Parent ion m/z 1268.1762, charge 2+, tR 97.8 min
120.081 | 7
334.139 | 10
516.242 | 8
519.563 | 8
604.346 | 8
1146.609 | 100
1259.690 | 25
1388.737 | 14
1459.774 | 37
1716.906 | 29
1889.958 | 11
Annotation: 120.081: imm. F; 334.139: b3; 516.242: b5-H2O; 604.346: y6; 1146.609: y12; 1259.690: y13; 1388.737: y14; 1459.774: y15; 1716.906: y18
Rank 1: DAFISLTAGSLAELPSGSTIGTASLR, probability 90%
Modified residues: none
Formula: C110H183N29O39
Theoretical neutral mass: 2534.3228 Da
Precursor mass error: +5.9 ppm
Share of listed intensity explained: 92%
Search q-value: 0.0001
Protein: Porphobilinogen deaminase, chloroplastic (LOC101257684, A0A3Q7HGD7)
Organism: Solanum lycopersicum
Precursor neutral mass: 2534.338 Da
Order not fixed by the main ion series: D1-F3, I4-A8, G9-L11, P15-I20, G21-R26

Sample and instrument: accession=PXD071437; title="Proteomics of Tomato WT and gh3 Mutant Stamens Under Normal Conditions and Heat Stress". Biological source: Solanum lycopersicum. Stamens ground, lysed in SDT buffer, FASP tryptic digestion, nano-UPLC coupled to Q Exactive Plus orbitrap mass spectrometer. Sample conditions: strain: Micro-Tom; material: stamens from 10 mm floral buds. The protease used was trypsin.